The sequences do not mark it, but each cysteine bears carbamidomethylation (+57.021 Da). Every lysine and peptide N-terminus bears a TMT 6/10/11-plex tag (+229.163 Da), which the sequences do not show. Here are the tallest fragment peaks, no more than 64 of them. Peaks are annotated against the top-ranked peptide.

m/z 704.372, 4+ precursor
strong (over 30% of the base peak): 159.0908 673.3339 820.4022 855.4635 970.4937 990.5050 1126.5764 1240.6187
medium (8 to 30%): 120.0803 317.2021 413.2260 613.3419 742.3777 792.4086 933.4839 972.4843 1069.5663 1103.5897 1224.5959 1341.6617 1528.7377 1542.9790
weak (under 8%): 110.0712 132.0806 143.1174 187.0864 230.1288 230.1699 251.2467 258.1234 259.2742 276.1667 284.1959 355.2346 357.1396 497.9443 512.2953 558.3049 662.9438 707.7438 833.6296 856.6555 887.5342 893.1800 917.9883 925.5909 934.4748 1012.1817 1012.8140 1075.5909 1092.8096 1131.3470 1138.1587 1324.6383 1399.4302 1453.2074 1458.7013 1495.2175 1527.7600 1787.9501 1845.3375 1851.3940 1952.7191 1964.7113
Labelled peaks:
110.07	immonium H
120.08	immonium F
159.09	immonium W
230.13	internal AW-CO
230.17	tag ion
258.12	internal AW
276.17	y2
284.20	internal LGI
317.20	b1
355.23	internal GILA
357.14	internal PGSD
413.23	y3
512.30	y4
558.30	b4
613.34	y5
673.33	b5
742.38	y6
792.41	a6
820.40	b6
855.46	y7
933.48	b7
970.49	y8
972.48	b8-H2O
990.51	b8
1069.57	y9
1075.59	a9
1103.59	b9
1126.58	y10
1240.62	y11
1324.64	y12-NH3
1341.66	y12
1527.76	y13
Proposed sequence: SPGSDFLGILAWTNGVDLETVHTR
Probability: 99%
Mods: only the fixed ones | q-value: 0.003 | Source protein: Uncharacterized protein (AM593_04984, A0A3R5Q1G5) | Neutral mass: 2813.459 Da | Specificity: one end was not made by the enzyme | Residues the ladder does not order: P2-S4, L10-A11, T23-R24

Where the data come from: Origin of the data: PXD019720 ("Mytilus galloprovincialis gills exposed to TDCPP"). Organism(s): Mytilus galloprovincialis. The digestion used trypsin. Tandem mass spectra were obtained on LTQ Orbitrap Elite.